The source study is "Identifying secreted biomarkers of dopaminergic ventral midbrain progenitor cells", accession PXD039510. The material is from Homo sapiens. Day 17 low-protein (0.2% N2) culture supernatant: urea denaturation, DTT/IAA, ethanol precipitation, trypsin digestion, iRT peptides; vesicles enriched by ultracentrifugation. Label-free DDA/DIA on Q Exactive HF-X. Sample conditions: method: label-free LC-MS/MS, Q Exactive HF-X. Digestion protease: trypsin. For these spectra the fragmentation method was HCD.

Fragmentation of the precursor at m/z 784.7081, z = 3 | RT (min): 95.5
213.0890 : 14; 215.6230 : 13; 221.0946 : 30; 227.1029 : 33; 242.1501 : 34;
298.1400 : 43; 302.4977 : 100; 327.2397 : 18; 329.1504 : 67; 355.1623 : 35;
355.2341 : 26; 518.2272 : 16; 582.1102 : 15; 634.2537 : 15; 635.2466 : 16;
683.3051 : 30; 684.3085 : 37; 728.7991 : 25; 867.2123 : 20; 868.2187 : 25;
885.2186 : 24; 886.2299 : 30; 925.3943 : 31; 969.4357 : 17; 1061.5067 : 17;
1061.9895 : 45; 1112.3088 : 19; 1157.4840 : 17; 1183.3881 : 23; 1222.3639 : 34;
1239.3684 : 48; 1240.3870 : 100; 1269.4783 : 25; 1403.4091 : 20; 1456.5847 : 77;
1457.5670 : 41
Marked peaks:
925.3943 → y7
1157.4840 → y9
1456.5847 → y12
728.7991 → y12++
242.1501 → b3
355.2341 → b4
327.2397 → a4
Sequence: GALILSNVQPSDTMVTQC(+119.00)EAR [35%]
Observed mass: 2351.102 Da